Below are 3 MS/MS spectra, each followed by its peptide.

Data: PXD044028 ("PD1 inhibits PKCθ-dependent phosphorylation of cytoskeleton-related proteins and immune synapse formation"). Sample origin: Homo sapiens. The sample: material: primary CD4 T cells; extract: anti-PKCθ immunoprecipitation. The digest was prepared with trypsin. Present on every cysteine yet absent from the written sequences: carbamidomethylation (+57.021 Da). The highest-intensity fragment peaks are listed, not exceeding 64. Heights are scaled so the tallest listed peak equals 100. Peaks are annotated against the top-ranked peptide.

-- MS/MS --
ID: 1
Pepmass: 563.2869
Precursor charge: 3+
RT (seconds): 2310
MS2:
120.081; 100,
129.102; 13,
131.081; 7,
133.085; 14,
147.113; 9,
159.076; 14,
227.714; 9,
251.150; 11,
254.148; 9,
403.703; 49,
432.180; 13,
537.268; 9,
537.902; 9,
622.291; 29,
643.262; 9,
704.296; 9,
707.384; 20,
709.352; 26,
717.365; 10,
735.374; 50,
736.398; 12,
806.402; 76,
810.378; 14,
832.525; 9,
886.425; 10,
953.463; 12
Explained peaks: 147.11 is y1, 709.35 is y6, 806.40 is y7, 403.70 is y7++, 953.46 is y8, 251.15 is b2, 622.29 is b6, 735.37 is b7, 129.10 is y1-H2O, 717.37 is b7-H2O, 707.38 is a7, 120.08 is imm F
Candidates, best first:
1. LHGQEGLFPGNYVEK, probability 0.90
Taxon: Homo sapiens
Residues the ladder does not order: L1-H2, G3-G6, G10-E14

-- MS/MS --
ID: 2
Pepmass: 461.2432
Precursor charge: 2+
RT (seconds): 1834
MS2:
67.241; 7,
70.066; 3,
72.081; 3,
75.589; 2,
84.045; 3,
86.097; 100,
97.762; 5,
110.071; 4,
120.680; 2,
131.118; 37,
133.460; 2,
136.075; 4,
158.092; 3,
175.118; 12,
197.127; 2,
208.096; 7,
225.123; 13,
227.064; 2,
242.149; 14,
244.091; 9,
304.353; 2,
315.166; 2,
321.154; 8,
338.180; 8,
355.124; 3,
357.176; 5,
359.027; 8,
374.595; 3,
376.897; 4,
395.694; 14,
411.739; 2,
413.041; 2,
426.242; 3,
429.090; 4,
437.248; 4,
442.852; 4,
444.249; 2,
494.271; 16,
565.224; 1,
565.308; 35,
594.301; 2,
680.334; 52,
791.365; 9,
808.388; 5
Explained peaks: 175.12 is y1, 338.18 is y2, 437.25 is y3, 494.27 is y4, 565.31 is y5, 680.33 is y6, 808.39 is y7, 242.15 is b2, 357.18 is b3, 158.09 is y1-NH3, 321.15 is y2-NH3, 791.37 is y7-NH3, 395.69 is y7-H2O++, 225.12 is b2-NH3, 244.09 is int QD, 72.08 is imm V, 84.05 is imm Q-NH3, 86.10 is imm L/I, 136.08 is imm Y
Candidates, best first:
1. LQDAGVYR, probability 0.99
Taxon: Homo sapiens
Residues the ladder does not order: none

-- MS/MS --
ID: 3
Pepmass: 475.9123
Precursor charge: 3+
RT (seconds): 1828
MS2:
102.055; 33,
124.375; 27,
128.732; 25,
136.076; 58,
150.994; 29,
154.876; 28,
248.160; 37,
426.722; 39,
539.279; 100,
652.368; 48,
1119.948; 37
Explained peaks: 248.16 is y2, 539.28 is y4, 652.37 is y5, 426.72 is y7++, 102.06 is imm E, 136.08 is imm Y
Candidates, best first:
1. SSKAEAEALYQTK, probability 0.85
Taxon: Homo sapiens
Residues the ladder does not order: S1-A6, E7-A8, Y10-Q11, T12-K13